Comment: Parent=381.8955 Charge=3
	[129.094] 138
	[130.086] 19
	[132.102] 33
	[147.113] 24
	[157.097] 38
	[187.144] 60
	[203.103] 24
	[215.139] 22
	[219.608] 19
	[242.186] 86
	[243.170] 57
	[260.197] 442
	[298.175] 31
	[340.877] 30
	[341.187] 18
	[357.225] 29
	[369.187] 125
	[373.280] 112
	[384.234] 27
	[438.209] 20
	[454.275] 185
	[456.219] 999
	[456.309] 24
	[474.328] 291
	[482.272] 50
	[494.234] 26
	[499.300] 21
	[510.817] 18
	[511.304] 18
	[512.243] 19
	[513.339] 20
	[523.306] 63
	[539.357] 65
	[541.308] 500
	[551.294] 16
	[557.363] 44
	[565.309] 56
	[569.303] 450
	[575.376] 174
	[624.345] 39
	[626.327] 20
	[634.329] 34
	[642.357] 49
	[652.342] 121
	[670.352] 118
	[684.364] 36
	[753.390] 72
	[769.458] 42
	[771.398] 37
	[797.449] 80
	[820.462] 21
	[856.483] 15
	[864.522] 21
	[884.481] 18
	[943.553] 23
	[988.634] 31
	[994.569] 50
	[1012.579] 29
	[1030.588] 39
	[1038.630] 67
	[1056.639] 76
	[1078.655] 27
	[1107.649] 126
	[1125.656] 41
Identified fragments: 132.102 (y1 +L) | 260.197 (y2 +K) | 373.280 (y3 +I) | 187.144 (y3++) | 474.328 (y4 +T) | 575.376 (y5 +T) | 1056.639 (y9) | 456.219 (b4) | 569.303 (b5 +I) | 670.352 (b6 +T) | 771.398 (b7 +T) | 884.481 (b8 +I) | 1012.579 (b9 +K) | 242.186 (y2-H2O) | 243.170 (y2-NH3) | 557.363 (y5-H2O) | 1038.630 (y9-H2O) | 438.209 (b4-H2O) | 219.608 (b4-H2O++) | 551.294 (b5-H2O) | 652.342 (b6-H2O) | 753.390 (b7-H2O) | 994.569 (b9-H2O) | 157.097 (a2) | 541.308 (a5) | 642.357 (a6) | 856.483 (a8) | 203.103 (internal-TT) | 215.139 (internal-IT) | 369.187 (internal-PRD) | 482.272 (internal-PRDI) | 684.364 (internal-PRDITT)
First choice: SPRDITTIKL
Reliability: very high, 99%
Mass error: -1.1 ppm
Explained intensity: 76%
Source protein: Peroxisomal biogenesis factor 3 (PEX3, P56589)
Protein positions: 254-263
Neutral mass: 1142.665 Da
Residues whose order the peaks leave open: P2-D4

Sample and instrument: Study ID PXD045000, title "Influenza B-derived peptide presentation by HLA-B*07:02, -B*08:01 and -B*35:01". This sample is of Homo sapiens origin. Conditions of this sample: strain: C1R.B*07:02; material: B-lymphoblastoid cells; genotype: transfected with HLA-B*07:02; treatment: uninfected; extract: HLA class I peptides immunopurified with W6/32 antibody; fraction: pool 8. These are peptides measured without any protease digest. The spectra were recorded on Q Exactive.